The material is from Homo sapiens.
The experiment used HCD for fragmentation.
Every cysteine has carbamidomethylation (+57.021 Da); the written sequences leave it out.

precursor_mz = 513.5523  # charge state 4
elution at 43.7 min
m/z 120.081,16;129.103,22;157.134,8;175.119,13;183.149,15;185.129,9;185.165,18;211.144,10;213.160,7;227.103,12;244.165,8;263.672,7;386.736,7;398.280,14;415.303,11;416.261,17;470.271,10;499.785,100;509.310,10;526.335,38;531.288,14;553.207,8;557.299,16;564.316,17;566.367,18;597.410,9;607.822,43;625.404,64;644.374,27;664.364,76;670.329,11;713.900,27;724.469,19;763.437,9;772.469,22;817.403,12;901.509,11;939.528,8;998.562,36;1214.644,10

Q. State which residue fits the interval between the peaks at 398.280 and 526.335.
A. Gap: 128.055 | Match: glutamine (Q) | Residue mass: 128.059

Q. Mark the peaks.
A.
175.12 y1
416.26 y3
531.29 y4
644.37 y5
772.47 y6
386.74 y6++
901.51 y7
998.56 y8
499.79 y8++
557.30 y9++
1214.64 y10
607.82 y10++
664.36 y11++
713.90 y12++
763.44 y13++
398.28 b4
526.34 b5
263.67 b5++
625.40 b6
724.47 b7
509.31 b5-NH3
597.41 a6
185.17 internal-VI-CO
213.16 internal-VI
227.10 internal-PE

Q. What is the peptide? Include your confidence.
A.
  KLGVQVVITDPEKLDQIR - very high, 99%

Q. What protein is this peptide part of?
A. T-complex protein 1 subunit alpha (TCP1, P17987), residues 247 to 264.

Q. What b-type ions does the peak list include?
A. b4, b5, b6 and b7.

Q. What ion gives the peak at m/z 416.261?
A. At m/z 416.261: y3, corresponding to the last 3 residues (QIR), charge 1+.

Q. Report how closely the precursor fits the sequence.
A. The calculated m/z equals 513.5519; accordingly, the error equals +0.7 ppm.